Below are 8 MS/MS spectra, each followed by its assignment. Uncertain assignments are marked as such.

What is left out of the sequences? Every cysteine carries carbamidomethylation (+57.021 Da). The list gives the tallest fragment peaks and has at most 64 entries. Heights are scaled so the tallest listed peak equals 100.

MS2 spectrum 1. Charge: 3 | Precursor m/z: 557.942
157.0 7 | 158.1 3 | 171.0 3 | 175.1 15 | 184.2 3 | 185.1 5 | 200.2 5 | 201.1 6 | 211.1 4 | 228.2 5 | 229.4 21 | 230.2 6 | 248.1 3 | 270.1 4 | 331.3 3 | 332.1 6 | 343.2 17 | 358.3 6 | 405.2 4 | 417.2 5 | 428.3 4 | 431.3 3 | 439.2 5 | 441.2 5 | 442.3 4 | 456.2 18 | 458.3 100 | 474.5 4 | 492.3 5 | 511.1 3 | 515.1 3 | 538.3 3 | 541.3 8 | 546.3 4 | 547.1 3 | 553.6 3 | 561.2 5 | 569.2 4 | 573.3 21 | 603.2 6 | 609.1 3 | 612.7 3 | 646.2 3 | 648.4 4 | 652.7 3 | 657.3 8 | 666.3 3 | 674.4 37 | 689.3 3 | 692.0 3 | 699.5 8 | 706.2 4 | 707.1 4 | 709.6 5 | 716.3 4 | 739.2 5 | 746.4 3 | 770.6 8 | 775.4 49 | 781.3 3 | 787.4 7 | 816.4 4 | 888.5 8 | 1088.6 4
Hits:
- RFLSELT(ph)AAEGLER (confidence 90%)
- RFLS(ph)ELTAAEGLER (confidence 10%)
Calculated monoisotopic mass: 1670.8029 Da
Intensity explained: 15%
Order taken from the database: R1-L6, T7-A8, E10-E13
Explained peaks (best match): {"y1": 175.1, "y5": 603.2, "y6": 674.4, "b6": 746.4, "y4-18": 456.2}

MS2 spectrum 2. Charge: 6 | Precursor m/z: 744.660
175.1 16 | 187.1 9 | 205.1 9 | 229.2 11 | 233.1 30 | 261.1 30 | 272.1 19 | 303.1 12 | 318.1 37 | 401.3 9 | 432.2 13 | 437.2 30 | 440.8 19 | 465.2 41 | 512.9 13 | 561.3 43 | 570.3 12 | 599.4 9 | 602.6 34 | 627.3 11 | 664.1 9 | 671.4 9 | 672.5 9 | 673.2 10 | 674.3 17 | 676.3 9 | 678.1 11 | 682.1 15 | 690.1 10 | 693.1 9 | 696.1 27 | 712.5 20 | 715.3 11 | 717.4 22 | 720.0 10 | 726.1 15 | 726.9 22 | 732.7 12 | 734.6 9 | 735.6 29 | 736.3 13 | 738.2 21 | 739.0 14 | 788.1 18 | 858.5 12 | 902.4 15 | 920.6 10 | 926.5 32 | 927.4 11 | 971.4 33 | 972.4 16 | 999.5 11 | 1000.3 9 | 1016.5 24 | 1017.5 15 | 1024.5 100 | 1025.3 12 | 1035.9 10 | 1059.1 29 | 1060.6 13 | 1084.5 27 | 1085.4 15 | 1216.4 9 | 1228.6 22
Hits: unassigned

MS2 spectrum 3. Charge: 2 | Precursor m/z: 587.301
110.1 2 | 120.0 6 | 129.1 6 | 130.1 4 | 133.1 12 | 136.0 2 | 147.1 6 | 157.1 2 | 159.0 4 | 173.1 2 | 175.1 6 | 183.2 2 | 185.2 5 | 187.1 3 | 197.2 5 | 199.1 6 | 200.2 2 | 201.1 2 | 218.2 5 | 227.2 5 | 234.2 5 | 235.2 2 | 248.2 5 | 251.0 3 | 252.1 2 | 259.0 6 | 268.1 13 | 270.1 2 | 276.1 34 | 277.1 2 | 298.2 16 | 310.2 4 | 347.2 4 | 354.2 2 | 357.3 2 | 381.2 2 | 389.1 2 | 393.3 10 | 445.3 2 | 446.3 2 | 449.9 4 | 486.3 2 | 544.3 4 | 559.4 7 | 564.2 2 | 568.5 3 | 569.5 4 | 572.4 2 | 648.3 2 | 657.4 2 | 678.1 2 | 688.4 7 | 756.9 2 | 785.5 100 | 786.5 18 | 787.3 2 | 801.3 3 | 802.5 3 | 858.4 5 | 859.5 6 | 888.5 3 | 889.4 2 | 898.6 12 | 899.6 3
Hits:
- T(ph)QLKAYLEK (confidence 80%)
- TQLKAY(ph)LEK (confidence 10%)
Explained peaks (best match): {"y1": 147.1, "y2": 276.1, "b2": 310.2, "b6": 785.5, "b6^2+": 393.3, "b7": 898.6, "y1-18": 129.1, "imm. Y": 136.0, "b6 13C": 786.5, "b7 13C": 899.6}

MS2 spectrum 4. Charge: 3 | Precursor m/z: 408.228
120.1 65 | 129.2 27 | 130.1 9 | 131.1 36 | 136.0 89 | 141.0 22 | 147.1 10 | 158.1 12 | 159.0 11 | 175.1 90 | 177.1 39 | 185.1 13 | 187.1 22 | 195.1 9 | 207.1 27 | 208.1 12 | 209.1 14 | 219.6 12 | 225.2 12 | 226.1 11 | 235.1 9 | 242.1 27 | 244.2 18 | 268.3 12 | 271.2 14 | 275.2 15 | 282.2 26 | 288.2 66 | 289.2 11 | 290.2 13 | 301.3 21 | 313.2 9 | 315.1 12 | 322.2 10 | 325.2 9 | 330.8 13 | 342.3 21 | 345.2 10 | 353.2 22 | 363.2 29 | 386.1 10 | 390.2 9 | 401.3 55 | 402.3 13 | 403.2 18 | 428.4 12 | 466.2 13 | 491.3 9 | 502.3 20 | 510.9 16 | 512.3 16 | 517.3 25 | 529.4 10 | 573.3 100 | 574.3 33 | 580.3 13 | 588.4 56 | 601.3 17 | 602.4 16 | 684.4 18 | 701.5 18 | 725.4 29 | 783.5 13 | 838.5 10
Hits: no confident match

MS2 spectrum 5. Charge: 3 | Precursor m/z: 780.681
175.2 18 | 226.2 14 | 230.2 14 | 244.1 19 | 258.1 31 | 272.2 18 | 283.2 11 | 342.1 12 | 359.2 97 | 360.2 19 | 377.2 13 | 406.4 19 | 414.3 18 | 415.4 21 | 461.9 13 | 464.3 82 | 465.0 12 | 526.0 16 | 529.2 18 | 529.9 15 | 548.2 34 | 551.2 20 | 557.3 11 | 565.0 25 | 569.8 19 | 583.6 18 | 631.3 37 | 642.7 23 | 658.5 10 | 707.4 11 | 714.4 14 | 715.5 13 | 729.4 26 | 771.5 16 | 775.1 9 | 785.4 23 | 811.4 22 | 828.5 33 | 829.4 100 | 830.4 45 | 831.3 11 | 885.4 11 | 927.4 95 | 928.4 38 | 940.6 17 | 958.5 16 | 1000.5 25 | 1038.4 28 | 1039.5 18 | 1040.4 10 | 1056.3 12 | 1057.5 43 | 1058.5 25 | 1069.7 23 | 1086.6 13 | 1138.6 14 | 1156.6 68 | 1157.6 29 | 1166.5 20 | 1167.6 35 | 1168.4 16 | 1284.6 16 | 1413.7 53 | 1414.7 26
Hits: no confident match

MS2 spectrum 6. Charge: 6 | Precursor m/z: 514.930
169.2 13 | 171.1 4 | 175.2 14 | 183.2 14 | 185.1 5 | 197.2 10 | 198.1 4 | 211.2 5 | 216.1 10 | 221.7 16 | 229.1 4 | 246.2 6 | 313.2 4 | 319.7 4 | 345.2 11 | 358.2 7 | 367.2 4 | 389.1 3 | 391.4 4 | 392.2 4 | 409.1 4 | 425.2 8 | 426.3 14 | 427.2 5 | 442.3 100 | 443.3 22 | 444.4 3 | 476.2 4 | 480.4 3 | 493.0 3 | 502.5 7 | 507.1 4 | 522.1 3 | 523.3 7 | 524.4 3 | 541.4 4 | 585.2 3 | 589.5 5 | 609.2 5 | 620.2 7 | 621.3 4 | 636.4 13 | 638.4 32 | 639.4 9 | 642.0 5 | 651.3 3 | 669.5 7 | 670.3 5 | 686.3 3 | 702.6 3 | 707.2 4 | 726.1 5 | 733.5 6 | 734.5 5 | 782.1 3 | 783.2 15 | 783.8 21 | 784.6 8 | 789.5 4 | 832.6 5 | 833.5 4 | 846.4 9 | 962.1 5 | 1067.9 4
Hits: no confident match

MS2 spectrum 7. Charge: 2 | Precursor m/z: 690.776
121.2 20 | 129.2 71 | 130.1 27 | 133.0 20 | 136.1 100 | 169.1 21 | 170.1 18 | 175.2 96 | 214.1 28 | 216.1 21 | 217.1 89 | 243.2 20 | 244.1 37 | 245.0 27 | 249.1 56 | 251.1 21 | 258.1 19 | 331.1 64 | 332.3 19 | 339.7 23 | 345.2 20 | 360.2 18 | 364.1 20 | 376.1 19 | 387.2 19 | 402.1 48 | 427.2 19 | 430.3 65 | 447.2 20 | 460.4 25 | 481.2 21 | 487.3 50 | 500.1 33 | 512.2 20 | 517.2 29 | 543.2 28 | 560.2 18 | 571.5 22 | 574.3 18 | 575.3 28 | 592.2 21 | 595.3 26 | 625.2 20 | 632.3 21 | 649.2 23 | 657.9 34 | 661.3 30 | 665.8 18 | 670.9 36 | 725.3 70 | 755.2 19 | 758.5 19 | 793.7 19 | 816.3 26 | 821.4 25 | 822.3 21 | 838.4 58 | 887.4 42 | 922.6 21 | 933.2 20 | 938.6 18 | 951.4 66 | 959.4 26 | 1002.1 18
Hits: none found

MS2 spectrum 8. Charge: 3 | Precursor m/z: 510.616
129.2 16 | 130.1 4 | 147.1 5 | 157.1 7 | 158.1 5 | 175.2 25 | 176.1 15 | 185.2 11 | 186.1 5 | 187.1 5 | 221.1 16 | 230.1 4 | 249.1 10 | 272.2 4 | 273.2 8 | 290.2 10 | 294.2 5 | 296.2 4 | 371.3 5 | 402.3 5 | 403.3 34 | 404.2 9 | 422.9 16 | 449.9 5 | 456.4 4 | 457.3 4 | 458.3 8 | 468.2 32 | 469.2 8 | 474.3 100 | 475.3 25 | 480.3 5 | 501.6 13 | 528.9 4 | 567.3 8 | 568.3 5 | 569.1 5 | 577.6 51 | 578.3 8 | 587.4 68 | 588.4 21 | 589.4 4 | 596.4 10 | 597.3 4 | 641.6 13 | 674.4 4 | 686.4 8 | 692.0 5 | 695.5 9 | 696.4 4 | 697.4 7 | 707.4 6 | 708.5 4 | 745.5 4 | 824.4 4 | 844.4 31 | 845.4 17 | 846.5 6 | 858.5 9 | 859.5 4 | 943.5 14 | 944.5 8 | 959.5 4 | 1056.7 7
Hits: no peptide assigned

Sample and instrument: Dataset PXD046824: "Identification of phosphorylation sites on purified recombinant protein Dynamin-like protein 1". Organism of origin: Homo sapiens. MS used: Orbitrap Fusion. Fragment masses are of low resolution, good to about 0.5 m/z.